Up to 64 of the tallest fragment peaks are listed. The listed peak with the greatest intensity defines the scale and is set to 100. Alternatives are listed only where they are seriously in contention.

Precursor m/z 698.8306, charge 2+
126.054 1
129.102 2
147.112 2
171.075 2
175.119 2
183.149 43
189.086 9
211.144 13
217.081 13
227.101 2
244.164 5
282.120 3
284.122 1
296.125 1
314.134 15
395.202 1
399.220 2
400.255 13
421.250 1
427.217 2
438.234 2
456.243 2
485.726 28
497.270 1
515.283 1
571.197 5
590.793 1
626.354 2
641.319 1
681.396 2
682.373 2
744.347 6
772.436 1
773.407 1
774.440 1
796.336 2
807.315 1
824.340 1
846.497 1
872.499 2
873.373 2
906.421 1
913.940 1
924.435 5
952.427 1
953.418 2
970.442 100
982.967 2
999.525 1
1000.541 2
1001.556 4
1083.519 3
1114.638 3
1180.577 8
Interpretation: SEPIPES[+27.9949]NDGPVK
Estimated probability: 85%
Runners-up: none
Mods: formylation on S7
Elemental formula: C59H93N15O24
Intensity explained: 82%
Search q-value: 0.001
Source protein: Protein disulfide-isomerase A3 (PDIA3, P30101)
Observed mass: 1395.647 Da
Order taken from the database: S1-E2, P5-E6, S7-N8, G10-V12
Peak labels:
y1-H2O 129.102
y1 147.112
PI-CO internal 183.149
a2 189.086
PI internal 211.144
b2 217.081
EP internal 227.101
b3-H2O 296.125
b3 314.134
a4 399.220
y4 400.255
b4 427.217
y9++ 485.726
y5-H2O 497.270
y5 515.283
PES[+27.9949]ND internal 571.197
y11++ 590.793
y7 744.347
y9-H2O 952.427
y9-NH3 953.418
y9 970.442
y10 1083.519
y11 1180.577

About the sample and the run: The sample was prepared from Homo sapiens. The sample: material: retinal pigment epithelium, organelle-enriched fraction; clinical group: no AMD (Minnesota Grading System stage 1). Proteolysis was carried out with trypsin. Mass spectrometer used: Orbitrap Fusion Lumos.